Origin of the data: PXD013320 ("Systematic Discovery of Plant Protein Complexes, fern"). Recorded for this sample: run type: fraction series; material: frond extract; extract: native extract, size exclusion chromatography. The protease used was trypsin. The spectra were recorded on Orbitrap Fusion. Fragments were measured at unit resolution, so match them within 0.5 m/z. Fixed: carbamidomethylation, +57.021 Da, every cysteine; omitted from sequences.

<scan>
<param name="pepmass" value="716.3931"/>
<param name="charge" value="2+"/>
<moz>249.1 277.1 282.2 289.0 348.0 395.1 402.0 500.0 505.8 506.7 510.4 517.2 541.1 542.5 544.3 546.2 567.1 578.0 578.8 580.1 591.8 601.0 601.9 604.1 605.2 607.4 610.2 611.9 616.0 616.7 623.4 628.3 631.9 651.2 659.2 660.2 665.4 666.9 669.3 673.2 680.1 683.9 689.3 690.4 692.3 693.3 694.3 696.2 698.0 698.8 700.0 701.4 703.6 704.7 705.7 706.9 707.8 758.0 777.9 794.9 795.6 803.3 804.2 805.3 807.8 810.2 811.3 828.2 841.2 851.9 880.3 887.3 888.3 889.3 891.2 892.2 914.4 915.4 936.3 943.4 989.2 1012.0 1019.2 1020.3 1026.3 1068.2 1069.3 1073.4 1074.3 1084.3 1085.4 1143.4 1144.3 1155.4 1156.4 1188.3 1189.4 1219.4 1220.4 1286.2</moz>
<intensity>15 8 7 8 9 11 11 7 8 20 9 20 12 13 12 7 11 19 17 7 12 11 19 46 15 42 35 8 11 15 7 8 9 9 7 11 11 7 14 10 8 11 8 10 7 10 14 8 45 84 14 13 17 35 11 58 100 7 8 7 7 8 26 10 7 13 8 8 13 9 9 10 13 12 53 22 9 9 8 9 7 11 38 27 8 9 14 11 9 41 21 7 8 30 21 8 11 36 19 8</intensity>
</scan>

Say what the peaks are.
289.0 → y2
395.1 → b4-H2O
402.0 → y3
500.0 → y4-NH3
517.2 → y4
541.1 → b5
604.1 → y5
605.2 → y5 iso1
610.2 → y11^2
628.3 → b6
706.9 → p-H2O^2
804.2 → y7
805.3 → y7 iso1
810.2 → b8-H2O
828.2 → b8
887.3 → a9
891.2 → y8
892.2 → y8 iso1
915.4 → b9
1019.2 → y9
1020.3 → y9 iso1
1143.4 → b11
1219.4 → y11
1220.4 → y11 iso1

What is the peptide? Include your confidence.
LVSLQSSLSDINR - 99%

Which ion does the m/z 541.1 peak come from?
m/z 541.1 is assigned as b5, that is, the first 5 residues (LVSLQ), charge 1+.

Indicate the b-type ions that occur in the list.
b5, b6, b8, b9 and b11.